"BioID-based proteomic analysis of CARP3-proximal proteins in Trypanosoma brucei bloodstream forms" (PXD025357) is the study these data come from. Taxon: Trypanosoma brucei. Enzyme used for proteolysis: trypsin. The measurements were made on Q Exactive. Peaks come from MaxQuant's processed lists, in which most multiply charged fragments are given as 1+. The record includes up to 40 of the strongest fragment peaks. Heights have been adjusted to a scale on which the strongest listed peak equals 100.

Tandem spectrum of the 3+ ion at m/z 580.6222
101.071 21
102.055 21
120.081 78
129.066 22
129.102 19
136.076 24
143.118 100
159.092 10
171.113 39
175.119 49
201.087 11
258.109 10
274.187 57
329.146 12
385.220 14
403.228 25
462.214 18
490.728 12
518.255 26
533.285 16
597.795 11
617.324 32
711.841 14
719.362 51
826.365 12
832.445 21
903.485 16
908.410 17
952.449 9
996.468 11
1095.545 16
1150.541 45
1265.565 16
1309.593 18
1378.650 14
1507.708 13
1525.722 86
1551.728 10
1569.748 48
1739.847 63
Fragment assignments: 175.119 (y1) | 274.187 (y2) | 403.228 (y3) | 518.255 (y4) | 617.324 (y5) | 1309.593 (y11) | 711.841 (y12^2+) | 1569.748 (y13) | 171.113 (b2) | 826.365 (b7) | 385.220 (y3-H2O) | 1551.728 (y13-H2O) | 143.118 (a2) | 1739.847 (precursor) | 102.055 (imm. E) | 120.081 (imm. F)
Plausible peptides: {"AVFLDLEPTVVDEVR plus a calcium ion in place of two protons (+37.947 Da), site not determined": 0.90}
Source protein: Tubulin alpha chain (TB927.1.2340, Q4GYY5); Protein positions: 65-79; Taxon: Trypanosoma brucei; Neutral mass: 1738.845 Da